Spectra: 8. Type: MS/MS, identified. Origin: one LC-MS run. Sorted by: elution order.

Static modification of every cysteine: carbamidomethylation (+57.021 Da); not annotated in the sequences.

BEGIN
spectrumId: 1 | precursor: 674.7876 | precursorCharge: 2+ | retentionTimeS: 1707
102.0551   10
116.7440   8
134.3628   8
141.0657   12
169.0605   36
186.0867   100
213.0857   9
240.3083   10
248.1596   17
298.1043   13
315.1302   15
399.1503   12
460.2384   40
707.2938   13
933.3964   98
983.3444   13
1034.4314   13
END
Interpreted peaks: [(248.1596, "y_2 +TK"), (460.2384, "y_4 +PD"), (707.2938, "y_6 +SC"), (933.3964, "y_8 +PE"), (1034.4314, "y_9 +T"), (186.0867, "b_2 +AN"), (315.1302, "b_3 +E"), (169.0605, "b_2-NH3"), (298.1043, "b_3-NH3"), (399.1503, "b_4-NH3"), (213.0857, "int. PD"), (102.0551, "imm E")]
Peptide: ANETPESCPDTK
Assignment confidence: firm
Error: -0.5 ppm
Protein's organism: Danio rerio

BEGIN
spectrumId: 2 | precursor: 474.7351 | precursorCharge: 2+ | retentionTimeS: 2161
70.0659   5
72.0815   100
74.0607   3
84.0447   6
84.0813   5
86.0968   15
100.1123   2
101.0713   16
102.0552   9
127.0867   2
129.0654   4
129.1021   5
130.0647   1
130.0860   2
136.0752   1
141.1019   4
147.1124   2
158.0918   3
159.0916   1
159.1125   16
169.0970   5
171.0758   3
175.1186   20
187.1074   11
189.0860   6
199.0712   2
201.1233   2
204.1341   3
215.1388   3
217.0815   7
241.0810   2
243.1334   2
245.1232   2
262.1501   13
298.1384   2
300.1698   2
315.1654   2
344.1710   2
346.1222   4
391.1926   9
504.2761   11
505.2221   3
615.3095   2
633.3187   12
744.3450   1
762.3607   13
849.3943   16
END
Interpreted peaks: [(175.1186, "y_1 +R"), (262.1501, "y_2 +S"), (391.1926, "y_3 +E"), (504.2761, "y_4 +I"), (633.3187, "y_5 +E"), (762.3607, "y_6 +E"), (849.3943, "y_7 +S"), (187.1074, "b_2 +VS"), (158.0918, "y_1-NH3"), (245.1232, "y_2-NH3"), (615.3095, "y_5-H2O"), (744.3450, "y_6-H2O"), (169.0970, "b_2-H2O"), (298.1384, "b_3-H2O"), (159.1125, "a_2"), (189.0860, "int. SE-CO"), (199.0712, "int. SE-H2O"), (215.1388, "int. EI-CO"), (217.0815, "int. SE"), (243.1334, "int. EI"), (346.1222, "int. SEE"), (72.0815, "imm V"), (84.0447, "imm E-H2O"), (86.0968, "imm L/I"), (102.0552, "imm E")]
Peptide: VSEEIESR
Assignment confidence: firm
Error: -0.4 ppm

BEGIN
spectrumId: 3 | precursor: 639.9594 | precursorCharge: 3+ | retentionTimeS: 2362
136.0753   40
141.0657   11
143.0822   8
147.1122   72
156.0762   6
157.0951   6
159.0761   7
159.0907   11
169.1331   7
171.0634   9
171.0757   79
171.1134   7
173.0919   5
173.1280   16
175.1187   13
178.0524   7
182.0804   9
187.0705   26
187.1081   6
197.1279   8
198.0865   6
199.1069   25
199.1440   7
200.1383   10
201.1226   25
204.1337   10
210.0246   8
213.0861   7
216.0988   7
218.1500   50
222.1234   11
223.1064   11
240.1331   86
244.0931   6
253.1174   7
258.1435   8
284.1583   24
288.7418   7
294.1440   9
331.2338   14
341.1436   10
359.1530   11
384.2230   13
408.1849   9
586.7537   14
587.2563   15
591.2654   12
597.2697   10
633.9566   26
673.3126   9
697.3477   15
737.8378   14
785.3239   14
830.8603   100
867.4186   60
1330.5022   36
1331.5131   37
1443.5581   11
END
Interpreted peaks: [(147.1122, "y_1 +K"), (218.1500, "y_2 +A"), (331.2338, "y_3 +L"), (673.3126, "y_12(2+)"), (737.8378, "y_13(2+) +E"), (830.8603, "y_15(2+) +GE"), (258.1435, "b_2 +EK"), (359.1530, "b_7(2+)"), (200.1383, "y_2-H2O"), (201.1226, "y_2-NH3"), (240.1331, "b_2-H2O"), (785.3239, "b_14-H2O(2+)"), (633.9566, "parent-H2O(3+)")]
Peptide: EKGEESGRPEEDEDLAK
Assignment confidence: good
Error: -1.9 ppm
Protein's organism: Danio rerio

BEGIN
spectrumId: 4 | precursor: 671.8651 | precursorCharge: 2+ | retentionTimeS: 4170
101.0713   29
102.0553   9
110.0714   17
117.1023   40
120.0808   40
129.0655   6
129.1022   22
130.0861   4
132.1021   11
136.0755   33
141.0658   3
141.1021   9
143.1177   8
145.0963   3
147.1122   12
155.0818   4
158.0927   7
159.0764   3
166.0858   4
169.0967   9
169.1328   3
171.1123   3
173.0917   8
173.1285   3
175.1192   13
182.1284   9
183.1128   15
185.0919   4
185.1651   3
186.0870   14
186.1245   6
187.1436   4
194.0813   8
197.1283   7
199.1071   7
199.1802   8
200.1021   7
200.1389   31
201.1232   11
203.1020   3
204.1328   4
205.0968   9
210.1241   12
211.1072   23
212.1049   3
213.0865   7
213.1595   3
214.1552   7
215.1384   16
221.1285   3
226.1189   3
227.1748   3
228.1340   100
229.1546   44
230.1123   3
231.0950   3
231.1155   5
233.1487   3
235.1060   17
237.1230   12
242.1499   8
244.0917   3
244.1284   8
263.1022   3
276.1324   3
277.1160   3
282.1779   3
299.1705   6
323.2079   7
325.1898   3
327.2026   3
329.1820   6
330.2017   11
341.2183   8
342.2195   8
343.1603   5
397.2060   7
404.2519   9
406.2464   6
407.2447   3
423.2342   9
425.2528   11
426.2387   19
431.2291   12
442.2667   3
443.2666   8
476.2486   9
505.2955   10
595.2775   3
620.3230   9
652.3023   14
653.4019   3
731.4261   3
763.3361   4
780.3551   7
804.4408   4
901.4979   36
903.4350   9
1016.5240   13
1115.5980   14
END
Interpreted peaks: [(147.1122, "y_1 +K"), (404.2519, "y_4 +SGI"), (505.2955, "y_5 +T"), (620.3230, "y_6 +D"), (804.4408, "y_8 +AL"), (901.4979, "y_9 +P"), (1016.5240, "y_10 +D"), (1115.5980, "y_11 +V"), (228.1340, "b_2 +VQ"), (327.2026, "b_3 +V"), (129.1022, "y_1-H2O"), (130.0861, "y_1-NH3"), (210.1241, "b_2-H2O"), (211.1072, "b_2-NH3"), (200.1389, "a_2"), (343.1603, "int. QVD"), (397.2060, "int. DPAL"), (101.0713, "imm Q")]
Peptide: VQVDPALDTSGIK
Assignment confidence: firm
Error: +1.2 ppm
Protein's organism: Danio rerio

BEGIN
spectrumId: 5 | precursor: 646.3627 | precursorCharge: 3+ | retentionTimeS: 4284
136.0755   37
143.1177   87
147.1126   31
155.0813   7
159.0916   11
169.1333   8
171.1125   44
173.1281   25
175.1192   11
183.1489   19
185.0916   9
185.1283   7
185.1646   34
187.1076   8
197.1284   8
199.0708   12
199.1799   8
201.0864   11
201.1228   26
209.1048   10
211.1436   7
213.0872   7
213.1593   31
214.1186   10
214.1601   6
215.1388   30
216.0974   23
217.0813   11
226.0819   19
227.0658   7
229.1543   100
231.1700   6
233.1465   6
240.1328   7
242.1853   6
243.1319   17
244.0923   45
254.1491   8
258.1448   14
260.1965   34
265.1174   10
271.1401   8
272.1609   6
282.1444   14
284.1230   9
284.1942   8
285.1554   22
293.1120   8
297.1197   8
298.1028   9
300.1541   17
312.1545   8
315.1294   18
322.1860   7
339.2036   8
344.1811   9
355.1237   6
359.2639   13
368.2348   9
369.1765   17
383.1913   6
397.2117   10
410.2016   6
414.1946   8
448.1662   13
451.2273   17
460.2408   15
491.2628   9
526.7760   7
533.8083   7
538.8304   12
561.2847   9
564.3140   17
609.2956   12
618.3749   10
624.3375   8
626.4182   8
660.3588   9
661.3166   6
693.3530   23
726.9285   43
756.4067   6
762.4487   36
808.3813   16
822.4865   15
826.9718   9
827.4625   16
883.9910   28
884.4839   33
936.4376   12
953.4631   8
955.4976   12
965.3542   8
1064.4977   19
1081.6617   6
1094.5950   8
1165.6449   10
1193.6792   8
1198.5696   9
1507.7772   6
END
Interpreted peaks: [(147.1126, "y_1 +K"), (260.1965, "y_2 +I"), (359.2639, "y_3 +V"), (626.4182, "y_6 +GPI"), (1081.6617, "y_11"), (726.9285, "y_15(2+)"), (762.4487, "y_16(2+) +A"), (826.9718, "y_17(2+) +E"), (883.9910, "y_18(2+) +N"), (171.1125, "b_2 +AV"), (285.1554, "b_3 +N"), (414.1946, "b_4 +E"), (242.1853, "y_2-H2O"), (561.2847, "b_12-H2O(2+)"), (143.1177, "a_2"), (216.0974, "int. GAS"), (254.1491, "int. VTA-H2O"), (272.1609, "int. VTA"), (297.1197, "int. NEA-H2O"), (315.1294, "int. NEA"), (339.2036, "int. AGPI")]
Peptide: AVNEAGASRPSVTAGPIVIK
Assignment confidence: firm
Error: -4.1 ppm
Protein's organism: Danio rerio

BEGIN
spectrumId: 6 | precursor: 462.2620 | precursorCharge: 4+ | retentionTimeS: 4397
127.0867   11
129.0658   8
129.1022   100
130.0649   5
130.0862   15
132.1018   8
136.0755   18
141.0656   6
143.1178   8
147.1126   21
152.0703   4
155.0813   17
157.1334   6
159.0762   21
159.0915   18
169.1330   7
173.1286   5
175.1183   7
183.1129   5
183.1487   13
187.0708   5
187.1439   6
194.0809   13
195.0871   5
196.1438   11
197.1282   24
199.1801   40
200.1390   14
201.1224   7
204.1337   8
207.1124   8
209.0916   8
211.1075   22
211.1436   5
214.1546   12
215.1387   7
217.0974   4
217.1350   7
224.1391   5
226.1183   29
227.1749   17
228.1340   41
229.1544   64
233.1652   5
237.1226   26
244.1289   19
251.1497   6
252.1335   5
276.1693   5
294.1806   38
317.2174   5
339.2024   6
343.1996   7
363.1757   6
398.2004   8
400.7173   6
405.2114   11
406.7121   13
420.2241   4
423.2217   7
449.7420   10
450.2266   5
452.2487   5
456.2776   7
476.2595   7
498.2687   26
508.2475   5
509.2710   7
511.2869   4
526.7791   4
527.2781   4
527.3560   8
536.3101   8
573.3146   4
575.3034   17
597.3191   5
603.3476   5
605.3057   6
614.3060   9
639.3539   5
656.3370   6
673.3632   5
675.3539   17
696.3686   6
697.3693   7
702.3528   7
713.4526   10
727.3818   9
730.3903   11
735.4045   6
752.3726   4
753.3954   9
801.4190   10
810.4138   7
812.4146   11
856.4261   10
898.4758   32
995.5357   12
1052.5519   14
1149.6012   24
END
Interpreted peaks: [(147.1126, "y_1 +K"), (294.1806, "y_2 +F"), (423.2217, "y_3 +E"), (536.3101, "y_4 +I"), (673.3632, "y_5 +H"), (730.3903, "y_6 +G"), (801.4190, "y_7 +A"), (898.4758, "y_8 +P"), (449.7420, "y_8(2+)"), (995.5357, "y_9 +P"), (498.2687, "y_9(2+)"), (1052.5519, "y_10 +G"), (526.7791, "y_10(2+)"), (1149.6012, "y_11 +P"), (575.3034, "y_11(2+)"), (639.3539, "y_12(2+) +K"), (228.1340, "b_2 +VQ"), (129.1022, "y_1-H2O"), (130.0862, "y_1-NH3"), (276.1693, "y_2-H2O"), (405.2114, "y_3-H2O"), (656.3370, "y_5-NH3"), (211.1075, "b_2-NH3"), (200.1390, "a_2"), (226.1183, "int. PAG"), (252.1335, "int. PGP"), (363.1757, "int. PAGH"), (398.2004, "int. DKPG"), (420.2241, "int. PGPPA"), (476.2595, "int. PAGHI"), (573.3146, "int. PPAGHI"), (605.3057, "int. PAGHIE"), (527.2781, "y_10(2+) isotope")]
Peptide: VQILDKPGPPAGHIEFK
Assignment confidence: firm
Error: +2.2 ppm
Protein's organism: Danio rerio

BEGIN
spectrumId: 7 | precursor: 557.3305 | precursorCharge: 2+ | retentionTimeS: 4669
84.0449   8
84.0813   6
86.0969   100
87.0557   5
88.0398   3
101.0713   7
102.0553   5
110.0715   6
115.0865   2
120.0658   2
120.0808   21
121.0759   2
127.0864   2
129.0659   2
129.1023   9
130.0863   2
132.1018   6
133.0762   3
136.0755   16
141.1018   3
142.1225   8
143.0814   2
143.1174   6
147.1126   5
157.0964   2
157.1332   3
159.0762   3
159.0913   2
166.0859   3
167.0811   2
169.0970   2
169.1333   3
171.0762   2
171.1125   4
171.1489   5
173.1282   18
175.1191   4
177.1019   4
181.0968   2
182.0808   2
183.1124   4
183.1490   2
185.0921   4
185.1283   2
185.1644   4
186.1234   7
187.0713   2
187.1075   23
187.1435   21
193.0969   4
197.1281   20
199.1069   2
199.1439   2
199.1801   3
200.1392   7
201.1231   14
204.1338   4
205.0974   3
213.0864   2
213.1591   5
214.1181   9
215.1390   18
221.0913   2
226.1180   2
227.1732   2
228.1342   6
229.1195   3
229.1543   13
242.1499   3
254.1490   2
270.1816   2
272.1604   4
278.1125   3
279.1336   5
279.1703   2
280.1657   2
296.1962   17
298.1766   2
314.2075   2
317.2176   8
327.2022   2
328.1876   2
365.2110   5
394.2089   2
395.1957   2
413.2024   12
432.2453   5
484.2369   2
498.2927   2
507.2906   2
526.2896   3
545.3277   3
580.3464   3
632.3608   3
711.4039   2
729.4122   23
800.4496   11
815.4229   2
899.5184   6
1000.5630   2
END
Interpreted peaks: [(147.1126, "y_1 +K"), (204.1338, "y_2 +G"), (317.2176, "y_3 +L"), (432.2453, "y_4 +D"), (545.3277, "y_5 +L"), (632.3608, "y_6 +S"), (729.4122, "y_7 +P"), (365.2110, "y_7(2+)"), (800.4496, "y_8 +A"), (899.5184, "y_9 +V"), (1000.5630, "y_10 +T"), (215.1390, "b_2 +IT"), (314.2075, "b_3 +V"), (129.1023, "y_1-H2O"), (130.0863, "y_1-NH3"), (186.1234, "y_2-H2O"), (187.1075, "y_2-NH3"), (711.4039, "y_7-H2O"), (197.1281, "b_2-H2O"), (296.1962, "b_3-H2O"), (187.1435, "a_2"), (141.1018, "int. AP-CO"), (143.1174, "int. VA-CO"), (157.0964, "int. PS-CO"), (167.0811, "int. PS-H2O"), (169.0970, "int. AP"), (171.1125, "int. VA"), (173.1282, "int. TV-CO"), (183.1124, "int. TV-H2O"), (185.0921, "int. PS"), (201.1231, "int. TV"), (229.1195, "int. LD"), (254.1490, "int. TVA-H2O"), (272.1604, "int. TVA"), (280.1657, "int. PSL-H2O"), (298.1766, "int. PSL"), (413.2024, "int. PSLD"), (526.2896, "int. PSLDL"), (84.0813, "imm K-NH3"), (86.0969, "imm L/I"), (88.0398, "imm D")]
Peptide: ITVAPSLDLGK
Assignment confidence: firm
Error: +2.1 ppm
Protein's organism: Danio rerio

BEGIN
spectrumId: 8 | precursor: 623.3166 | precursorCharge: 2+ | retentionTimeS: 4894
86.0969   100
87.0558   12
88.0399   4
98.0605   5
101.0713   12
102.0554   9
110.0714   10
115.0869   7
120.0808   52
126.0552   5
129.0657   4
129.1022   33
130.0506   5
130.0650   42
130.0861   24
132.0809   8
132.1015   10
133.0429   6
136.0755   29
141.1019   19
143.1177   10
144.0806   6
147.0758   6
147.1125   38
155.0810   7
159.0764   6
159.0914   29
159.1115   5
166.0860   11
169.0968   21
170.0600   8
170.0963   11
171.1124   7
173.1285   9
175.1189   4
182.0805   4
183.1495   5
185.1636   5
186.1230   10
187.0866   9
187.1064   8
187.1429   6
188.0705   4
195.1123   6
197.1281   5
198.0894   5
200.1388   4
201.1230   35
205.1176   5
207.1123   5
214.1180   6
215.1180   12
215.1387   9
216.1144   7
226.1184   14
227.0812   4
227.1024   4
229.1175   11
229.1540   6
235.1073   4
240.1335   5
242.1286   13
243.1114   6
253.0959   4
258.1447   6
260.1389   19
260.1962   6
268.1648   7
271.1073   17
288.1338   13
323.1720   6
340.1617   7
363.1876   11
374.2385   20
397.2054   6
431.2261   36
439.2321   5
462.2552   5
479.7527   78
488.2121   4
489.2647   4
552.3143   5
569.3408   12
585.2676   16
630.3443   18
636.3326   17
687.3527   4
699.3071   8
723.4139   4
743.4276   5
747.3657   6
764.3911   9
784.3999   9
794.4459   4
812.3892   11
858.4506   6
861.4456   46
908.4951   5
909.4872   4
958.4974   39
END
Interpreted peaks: [(147.1125, "y_1 +K"), (260.1962, "y_2 +I"), (374.2385, "y_4 +GG"), (489.2647, "y_5 +D"), (636.3326, "y_6 +F"), (764.3911, "y_7 +Q"), (861.4456, "y_8 +P"), (431.2261, "y_8(2+)"), (958.4974, "y_9 +P"), (479.7527, "y_9(2+)"), (288.1338, "b_2 +WT"), (129.1022, "y_1-H2O"), (130.0861, "y_1-NH3"), (747.3657, "y_7-NH3"), (260.1389, "a_2"), (143.1177, "int. GI-CO"), (171.1124, "int. GI"), (195.1123, "int. PP"), (226.1184, "int. PQ"), (323.1720, "int. PPQ"), (488.2121, "int. PQFD"), (585.2676, "int. PPQFD"), (86.0969, "imm L/I"), (88.0399, "imm D"), (101.0713, "imm Q"), (120.0808, "imm F"), (159.0914, "imm W")]
Peptide: WTPPQFDGGIK
Assignment confidence: firm
Error: -0.3 ppm
Protein's organism: Danio rerio

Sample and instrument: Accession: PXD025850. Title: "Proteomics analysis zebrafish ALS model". The biological material was derived from Danio rerio. Conditions of this sample: material: whole larvae; time: 6 days post fertilization. Digestion was done with trypsin. The peptides were measured on Q Exactive.